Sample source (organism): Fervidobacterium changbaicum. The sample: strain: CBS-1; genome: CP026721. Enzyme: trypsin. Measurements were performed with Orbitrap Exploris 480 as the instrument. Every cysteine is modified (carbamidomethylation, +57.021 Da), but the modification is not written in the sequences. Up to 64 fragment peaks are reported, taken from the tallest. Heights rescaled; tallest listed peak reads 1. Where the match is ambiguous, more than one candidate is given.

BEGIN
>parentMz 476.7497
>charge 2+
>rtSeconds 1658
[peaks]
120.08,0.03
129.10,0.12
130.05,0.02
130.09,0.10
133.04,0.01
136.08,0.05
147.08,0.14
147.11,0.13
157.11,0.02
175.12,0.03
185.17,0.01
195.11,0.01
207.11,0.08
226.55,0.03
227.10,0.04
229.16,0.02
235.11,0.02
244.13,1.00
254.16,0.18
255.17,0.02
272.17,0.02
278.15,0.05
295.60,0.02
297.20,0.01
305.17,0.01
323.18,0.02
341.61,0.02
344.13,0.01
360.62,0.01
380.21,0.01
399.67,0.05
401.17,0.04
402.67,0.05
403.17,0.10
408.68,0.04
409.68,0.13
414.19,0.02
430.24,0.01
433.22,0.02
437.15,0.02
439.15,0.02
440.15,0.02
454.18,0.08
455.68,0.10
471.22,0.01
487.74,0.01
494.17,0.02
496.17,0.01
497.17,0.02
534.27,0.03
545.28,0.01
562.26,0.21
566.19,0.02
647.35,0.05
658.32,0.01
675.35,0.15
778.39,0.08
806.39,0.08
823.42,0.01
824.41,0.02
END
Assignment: RFEEIMK (prob. 95%)
PTMs: none
Molecular formula: C42H69N11O12S
Intensity explained: 29%
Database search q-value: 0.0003
Source protein: Ferritin (CBS1_03175, A0ABX5QQX2)
Location: 49-55
Protein's organism: Fervidobacterium changbaicum
Annotation: 120.08 (imm F) | 129.10 (y1-18) | 130.09 (y1-17) | 147.11 (y1) | 278.15 (y2) | 433.22 (b3) | 534.27 (a4) | 562.26 (b4) | 647.35 (a5) | 658.32 (b5-17) | 675.35 (b5) | 778.39 (a6) | 806.39 (b6)